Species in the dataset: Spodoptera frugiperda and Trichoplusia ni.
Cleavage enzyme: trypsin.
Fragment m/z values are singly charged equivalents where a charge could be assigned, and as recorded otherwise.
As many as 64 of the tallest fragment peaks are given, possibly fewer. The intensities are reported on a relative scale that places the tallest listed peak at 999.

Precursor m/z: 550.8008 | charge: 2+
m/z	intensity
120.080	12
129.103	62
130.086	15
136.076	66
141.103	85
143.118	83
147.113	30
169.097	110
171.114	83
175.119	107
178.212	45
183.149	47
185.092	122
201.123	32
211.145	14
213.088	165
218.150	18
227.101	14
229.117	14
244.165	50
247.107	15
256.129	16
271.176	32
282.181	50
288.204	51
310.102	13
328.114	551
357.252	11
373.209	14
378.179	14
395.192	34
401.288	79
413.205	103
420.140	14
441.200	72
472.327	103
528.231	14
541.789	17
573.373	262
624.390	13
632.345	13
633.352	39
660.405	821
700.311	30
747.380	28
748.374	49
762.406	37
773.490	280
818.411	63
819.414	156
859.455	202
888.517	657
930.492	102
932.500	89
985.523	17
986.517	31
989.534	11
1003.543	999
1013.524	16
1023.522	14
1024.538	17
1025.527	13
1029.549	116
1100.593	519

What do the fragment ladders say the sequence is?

The precursor at m/z 550.8008, charge 2+, has a neutral mass of 1099.587 Da.

For the y series, read from the C-terminus and start from water plus a proton (19.018):
y1 175.119: +156.101 = R
y2 288.204: +113.085 = L/I
y3 401.288: +113.084 = L/I
y4 472.327: +71.039 = A
y5 573.373: +101.046 = T
y6 660.405: +87.032 = S
y7 773.490: +113.085 = L/I
y8 888.517: +115.027 = D
y9 1003.543: +115.026 = D
What remains between the final y ion and the whole peptide (MH+)? 97.05 = P

b ladder, starting at 1.007 for a proton, read from the N-terminus:
b2 213.088: +212.081 = maybe D + P; order not shown
b3 328.114: +115.026 = D
b4 441.200: +113.086 = L/I
b5 528.231: +87.031 = S
b7 700.311: +172.080 = maybe A + T; order not shown
Step from the final b ion to the whole peptide (MH+ - H2O): 382.27 = residues left unassigned

Peptide: PDDLSTAILR | calculated mass: 1099.587 Da. Telling L from I takes more than these masses.

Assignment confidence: 99%
Peak identities: 175.119: y1, 185.092: a2, 201.123: int LS, 213.088: b2, 229.117: int DL, 271.176: y2-NH3, 288.204: y2, 310.102: b3-H2O, 328.114: b3, 373.209: int LSTA, 401.288: y3, 413.205: a4, 441.200: b4, 472.327: y4, 528.231: b5, 573.373: y5, 660.405: y6, 700.311: b7, 773.490: y7, 888.517: y8, 986.517: y9-NH3, 1003.543: y9, 1100.593: precursor